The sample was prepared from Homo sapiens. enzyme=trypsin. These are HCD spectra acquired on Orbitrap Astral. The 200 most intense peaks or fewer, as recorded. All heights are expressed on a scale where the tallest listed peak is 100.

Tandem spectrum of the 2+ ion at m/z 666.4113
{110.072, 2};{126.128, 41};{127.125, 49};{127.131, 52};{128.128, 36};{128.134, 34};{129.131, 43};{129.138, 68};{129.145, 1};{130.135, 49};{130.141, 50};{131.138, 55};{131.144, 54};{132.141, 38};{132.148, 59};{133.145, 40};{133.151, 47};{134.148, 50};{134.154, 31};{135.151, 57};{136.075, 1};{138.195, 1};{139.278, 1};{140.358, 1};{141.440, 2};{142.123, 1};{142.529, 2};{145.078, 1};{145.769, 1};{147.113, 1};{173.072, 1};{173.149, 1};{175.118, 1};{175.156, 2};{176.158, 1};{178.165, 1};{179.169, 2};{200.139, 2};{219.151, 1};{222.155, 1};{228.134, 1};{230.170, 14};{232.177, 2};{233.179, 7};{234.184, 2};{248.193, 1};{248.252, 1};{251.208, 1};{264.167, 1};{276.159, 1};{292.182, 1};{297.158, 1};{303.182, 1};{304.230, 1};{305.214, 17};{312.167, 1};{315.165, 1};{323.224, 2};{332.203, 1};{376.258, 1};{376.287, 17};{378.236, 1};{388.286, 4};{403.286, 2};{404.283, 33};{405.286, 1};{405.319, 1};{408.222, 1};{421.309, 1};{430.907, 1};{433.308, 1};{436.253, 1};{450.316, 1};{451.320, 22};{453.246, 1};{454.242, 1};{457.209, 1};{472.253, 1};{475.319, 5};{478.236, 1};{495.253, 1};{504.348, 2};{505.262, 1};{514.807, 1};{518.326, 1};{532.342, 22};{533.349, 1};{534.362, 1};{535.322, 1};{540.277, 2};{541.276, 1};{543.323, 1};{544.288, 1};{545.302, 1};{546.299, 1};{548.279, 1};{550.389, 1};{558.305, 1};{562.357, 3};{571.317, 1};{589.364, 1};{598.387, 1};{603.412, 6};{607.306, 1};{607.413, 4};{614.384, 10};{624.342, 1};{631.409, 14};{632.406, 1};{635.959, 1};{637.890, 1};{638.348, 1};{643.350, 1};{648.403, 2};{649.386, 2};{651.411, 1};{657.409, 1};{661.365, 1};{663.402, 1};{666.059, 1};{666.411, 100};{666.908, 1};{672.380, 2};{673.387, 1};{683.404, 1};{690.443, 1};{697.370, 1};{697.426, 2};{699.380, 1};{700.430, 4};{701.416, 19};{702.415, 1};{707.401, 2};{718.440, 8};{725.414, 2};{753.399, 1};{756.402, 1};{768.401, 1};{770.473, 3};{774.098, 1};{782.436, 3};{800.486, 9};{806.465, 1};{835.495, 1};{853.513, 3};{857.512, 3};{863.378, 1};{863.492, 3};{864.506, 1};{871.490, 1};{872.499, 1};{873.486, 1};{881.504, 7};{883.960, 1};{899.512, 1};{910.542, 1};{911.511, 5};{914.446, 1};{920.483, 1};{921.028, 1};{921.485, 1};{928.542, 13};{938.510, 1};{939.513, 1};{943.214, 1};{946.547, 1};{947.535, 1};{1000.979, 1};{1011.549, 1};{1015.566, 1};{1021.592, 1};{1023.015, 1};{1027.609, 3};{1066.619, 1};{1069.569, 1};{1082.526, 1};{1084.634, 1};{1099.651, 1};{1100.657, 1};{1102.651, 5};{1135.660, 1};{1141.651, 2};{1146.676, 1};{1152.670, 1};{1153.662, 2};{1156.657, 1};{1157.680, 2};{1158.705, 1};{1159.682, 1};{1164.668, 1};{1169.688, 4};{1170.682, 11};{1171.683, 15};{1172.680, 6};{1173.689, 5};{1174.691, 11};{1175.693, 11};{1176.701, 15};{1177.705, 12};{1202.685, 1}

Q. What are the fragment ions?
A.
451.320  y1
550.389  y2
607.413  y3
770.473  y4
857.512  y5
928.542  y6
404.283  b1
475.319  b2
562.357  b3
725.414  b4
782.436  b5
881.504  b6
433.308  y1-H2O
911.511  y6-NH3
707.401  b4-H2O
863.492  b6-H2O
376.287  a1
534.362  a3
853.513  a6
657.409  parent-H2O++
666.411  parent++
136.075  immonium Y
305.214  intact tag
126.128  reporter ion
127.125  reporter ion
127.131  reporter ion
128.128  reporter ion
128.134  reporter ion
129.131  reporter ion
129.138  reporter ion
129.145  reporter ion
130.135  reporter ion
130.141  reporter ion
131.138  reporter ion
131.144  reporter ion
132.141  reporter ion
132.148  reporter ion
133.145  reporter ion
133.151  reporter ion
134.148  reporter ion
134.154  reporter ion
135.151  reporter ion
405.286  b1 isotope
666.908  parent++ isotope

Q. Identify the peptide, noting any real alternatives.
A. (tmtpro)-VASYGVK(tmtpro), very high, 99%

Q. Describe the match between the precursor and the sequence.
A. Against the calculated m/z of 666.4126, the error is -1.9 ppm.

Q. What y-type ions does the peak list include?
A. y1, y2, y3, y4, y5 and y6.